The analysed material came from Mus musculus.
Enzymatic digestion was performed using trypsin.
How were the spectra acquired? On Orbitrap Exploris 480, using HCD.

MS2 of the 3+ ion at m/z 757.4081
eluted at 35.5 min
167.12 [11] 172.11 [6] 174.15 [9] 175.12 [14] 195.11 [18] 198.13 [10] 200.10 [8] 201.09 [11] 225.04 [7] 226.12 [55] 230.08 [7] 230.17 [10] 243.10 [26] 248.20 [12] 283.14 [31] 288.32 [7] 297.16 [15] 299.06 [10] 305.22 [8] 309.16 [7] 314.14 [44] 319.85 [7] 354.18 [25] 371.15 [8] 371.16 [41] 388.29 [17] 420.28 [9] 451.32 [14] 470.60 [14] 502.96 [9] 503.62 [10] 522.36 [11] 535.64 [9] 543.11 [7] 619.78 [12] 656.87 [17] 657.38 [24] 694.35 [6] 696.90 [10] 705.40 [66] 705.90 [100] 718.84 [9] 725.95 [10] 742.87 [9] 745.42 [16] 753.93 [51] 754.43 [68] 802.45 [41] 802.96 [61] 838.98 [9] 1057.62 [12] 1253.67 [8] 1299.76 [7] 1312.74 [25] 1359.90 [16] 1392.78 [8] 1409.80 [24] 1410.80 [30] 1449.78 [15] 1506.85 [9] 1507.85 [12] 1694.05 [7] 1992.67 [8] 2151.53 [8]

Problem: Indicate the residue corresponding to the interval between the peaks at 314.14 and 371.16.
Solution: The interval measures 57.02 and matches glycine (G), residue mass 57.02.

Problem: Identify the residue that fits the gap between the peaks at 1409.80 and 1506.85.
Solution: The gap amounts to 97.05; the matching residue is proline (P) at residue mass 97.05.

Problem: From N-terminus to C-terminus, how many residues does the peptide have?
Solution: 19 residues long.

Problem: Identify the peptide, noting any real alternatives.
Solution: [Acetyl]-AEAGPQAPPPPGTPSRHEK[TMTpro] (secure, 99%)

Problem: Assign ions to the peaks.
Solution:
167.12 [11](?) 172.11 [6](?) 174.15 [9](?) 175.12 [14](?) 195.11 [18](?) 198.13 [10](?) 200.10 [8](?) 201.09 [11](?) 225.04 [7](?) 226.12 [55](internal AGP) 230.08 [7](?) 230.17 [10](?) 243.10 [26](b2) 248.20 [12](?) 283.14 [31](internal GPQ) 288.32 [7](?) 297.16 [15](internal PQA) 299.06 [10](?) 305.22 [8](cleaved tag) 309.16 [7](?) 314.14 [44](b3) 319.85 [7](?) 354.18 [25](internal AGPQ) 371.15 [8](?) 371.16 [41](b4) 388.29 [17](?) 420.28 [9](?) 451.32 [14](y1) 470.60 [14](?) 502.96 [9](?) 503.62 [10](?) 522.36 [11](?) 535.64 [9](?) 543.11 [7](?) 619.78 [12](?) 656.87 [17](y9²⁺) 657.38 [24](y9²⁺ M+1) 694.35 [6](?) 696.90 [10](?) 705.40 [66](y10²⁺) 705.90 [100](y10²⁺ M+1) 718.84 [9](?) 725.95 [10](?) 742.87 [9](?) 745.42 [16](y11-NH3²⁺) 753.93 [51](y11²⁺) 754.43 [68](y11²⁺ M+1) 802.45 [41](y12²⁺) 802.96 [61](y12²⁺ M+1) 838.98 [9](?) 1057.62 [12](y6) 1253.67 [8](?) 1299.76 [7](?) 1312.74 [25](y9) 1359.90 [16](?) 1392.78 [8](y10-NH3) 1409.80 [24](y10) 1410.80 [30](y10 M+1) 1449.78 [15](?) 1506.85 [9](y11) 1507.85 [12](y11 M+1) 1694.05 [7](?) 1992.67 [8](?) 2151.53 [8](?)

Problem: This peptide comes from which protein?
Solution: Transcription factor E2F4 (E2f4, Q8R0K9), residues 2 to 20.